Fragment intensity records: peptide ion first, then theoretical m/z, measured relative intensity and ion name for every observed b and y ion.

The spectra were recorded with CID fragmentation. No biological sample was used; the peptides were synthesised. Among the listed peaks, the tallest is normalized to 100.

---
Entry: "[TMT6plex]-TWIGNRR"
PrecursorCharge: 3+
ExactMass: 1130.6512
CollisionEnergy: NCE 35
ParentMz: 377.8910
productMz: [175.119, 223.135, 251.646, 308.188, 331.220, 401.228, 445.263, 479.277, 502.284, 517.297, 615.369, 630.381, 687.403, 801.448]
h: [43, 13, 14, 8, 15, 13, 14, 59, 28, 100, 2, 11, 4, 3]
annotation: ["y1", "y3^2+", "y4^2+", "y5^2+", "y2", "y6^2+", "y3", "b6^2+", "y4", "b2", "y5", "b3", "b4", "y6"]

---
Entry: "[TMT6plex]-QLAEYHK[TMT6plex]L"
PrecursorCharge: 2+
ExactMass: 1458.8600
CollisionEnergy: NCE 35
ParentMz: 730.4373
productMz: [358.229, 471.313, 486.261, 489.360, 495.285, 542.350, 551.827, 626.419, 664.890, 671.393, 789.482, 834.456, 918.525, 971.515, 989.562, 1102.646]
h: [34, 30, 2, 34, 5, 29, 2, 36, 100, 59, 50, 31, 26, 28, 47, 39]
annotation: ["b1", "b2", "b6^2+", "y2", "y6^2+", "b3", "y7^2+", "y3", "b7^2+", "b4", "y4", "b5", "y5", "b6", "y6", "y7"]

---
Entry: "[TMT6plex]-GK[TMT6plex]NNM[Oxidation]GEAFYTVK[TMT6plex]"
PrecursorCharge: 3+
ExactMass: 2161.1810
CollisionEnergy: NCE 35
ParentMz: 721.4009
productMz: [376.276, 475.344, 576.392, 603.321, 638.840, 702.855, 739.455, 793.906, 844.429, 886.524, 893.964, 957.561]
h: [60, 40, 80, 100, 60, 20, 100, 60, 40, 60, 20, 40]
annotation: ["y1", "y2", "y3", "b7^2+", "b8^2+", "y10^2+", "y4", "b10^2+", "b11^2+", "y5", "b12^2+", "y6"]

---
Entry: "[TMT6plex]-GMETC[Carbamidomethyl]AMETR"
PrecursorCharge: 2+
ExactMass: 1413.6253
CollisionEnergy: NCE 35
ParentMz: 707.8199
productMz: [276.167, 287.192, 304.147, 384.162, 405.209, 418.232, 434.686, 536.250, 547.275, 564.728, 607.287, 648.322, 767.317, 808.353, 868.365, 879.390, 997.408, 1010.431, 1128.448, 1139.473, 1240.521]
h: [44, 6, 1, 1, 1, 7, 2, 3, 24, 2, 6, 8, 4, 13, 27, 30, 11, 25, 5, 100, 14]
annotation: ["y2", "b1", "y5^2+", "y6^2+", "y3", "b2", "y7^2+", "y4", "b3", "y9^2+", "y5", "b4", "y6", "b5", "y7", "b6", "y8", "b7", "y9", "b8", "b9"]

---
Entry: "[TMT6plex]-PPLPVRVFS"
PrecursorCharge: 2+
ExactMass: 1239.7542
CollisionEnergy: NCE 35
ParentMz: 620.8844
productMz: [253.118, 327.223, 424.276, 445.295, 494.829, 508.288, 537.360, 568.363, 704.409, 733.481, 817.493, 914.546, 988.651]
h: [3, 2, 2, 56, 18, 4, 47, 100, 20, 11, 4, 54, 2]
annotation: ["y2", "b1", "b2", "b6^2+", "b7^2+", "y4", "b3", "b8^2+", "y6", "b5", "y7", "y8", "b7"]

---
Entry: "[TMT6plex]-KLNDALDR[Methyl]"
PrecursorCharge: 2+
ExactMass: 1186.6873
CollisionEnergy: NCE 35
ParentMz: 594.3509
productMz: [189.135, 302.158, 304.162, 350.713, 359.180, 386.232, 415.722, 417.246, 442.774, 471.349, 488.283, 500.287, 585.392, 603.310, 700.419, 717.353, 771.456, 830.437, 884.540, 999.567]
h: [32, 1, 4, 2, 1, 5, 1, 2, 2, 15, 89, 3, 54, 4, 100, 5, 12, 1, 14, 88]
annotation: ["y1", "y5^2+", "y2", "b4^2+", "y6^2+", "b5^2+", "y7^2+", "y3", "b6^2+", "b2", "y4", "b7^2+", "b3", "y5", "b4", "y6", "b5", "y7", "b6", "b7"]

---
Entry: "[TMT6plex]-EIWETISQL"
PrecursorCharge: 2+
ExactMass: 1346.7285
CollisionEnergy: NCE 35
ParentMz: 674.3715
productMz: [260.160, 347.193, 460.277, 472.297, 561.324, 658.376, 690.367, 787.419, 888.466, 1001.551, 1088.583]
h: [4, 35, 12, 8, 62, 15, 4, 19, 19, 100, 19]
annotation: ["y2", "y3", "y4", "b2", "y5", "b3", "y6", "b4", "b5", "b6", "b7"]

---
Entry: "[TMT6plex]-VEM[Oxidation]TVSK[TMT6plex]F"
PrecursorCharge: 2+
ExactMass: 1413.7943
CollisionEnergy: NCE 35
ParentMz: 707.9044
productMz: [329.239, 458.281, 523.344, 543.789, 605.317, 610.376, 625.365, 805.433, 810.492, 892.465, 957.528, 1086.570]
h: [14, 21, 11, 7, 5, 16, 100, 7, 8, 8, 10, 9]
annotation: ["b1", "b2", "y2", "y7^2+", "b3", "y3", "b7^2+", "b5", "y5", "b6", "y6", "y7"]

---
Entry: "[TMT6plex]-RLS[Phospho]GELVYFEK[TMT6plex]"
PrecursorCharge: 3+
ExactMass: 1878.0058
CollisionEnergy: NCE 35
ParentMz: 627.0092
productMz: [193.639, 326.697, 333.681, 362.191, 376.276, 386.271, 408.229, 426.713, 457.763, 483.255, 499.355, 505.318, 514.305, 532.789, 578.826, 614.320, 652.387, 687.855, 723.375, 747.378, 752.376, 815.450, 852.418, 914.518, 965.502, 1027.603, 1064.570, 1213.667]
h: [1, 2, 3, 1, 26, 2, 3, 36, 3, 37, 2, 24, 2, 100, 13, 41, 46, 22, 10, 7, 19, 66, 4, 20, 5, 6, 3, 2]
annotation: ["b1^2+", "y3^2+", "b3^2+", "b4^2+", "y1", "b1", "y4^2+", "b5^2+", "y5^2+", "b6^2+", "b2", "y2", "y6^2+", "b7^2+", "y7^2+", "b8^2+", "y3", "b9^2+", "b4", "y10^2+", "b10^2+", "y4", "b5", "y5", "b6", "y6", "b7", "y8"]

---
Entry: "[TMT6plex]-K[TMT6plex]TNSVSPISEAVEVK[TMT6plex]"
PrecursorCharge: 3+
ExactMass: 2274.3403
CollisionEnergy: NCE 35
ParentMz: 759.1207
productMz: [376.276, 445.279, 475.344, 494.813, 538.329, 586.856, 587.428, 600.855, 604.387, 643.398, 644.372, 686.914, 688.476, 703.455, 737.422, 751.435, 774.492, 786.953, 836.488, 889.551, 901.009, 903.535, 950.543, 988.619, 990.567, 1075.651, 1200.704, 1287.736]
h: [23, 9, 17, 9, 20, 14, 6, 6, 20, 29, 6, 26, 6, 20, 100, 11, 14, 31, 26, 3, 31, 11, 20, 9, 14, 6, 3, 9]
annotation: ["y1", "b4^2+", "y2", "b5^2+", "b6^2+", "b7^2+", "b1", "y9^2+", "y3", "b8^2+", "y10^2+", "b9^2+", "b2", "y4", "y12^2+", "b10^2+", "y5", "b11^2+", "b12^2+", "b4", "b13^2+", "y6", "b14^2+", "b5", "y7", "b6", "y9", "y10"]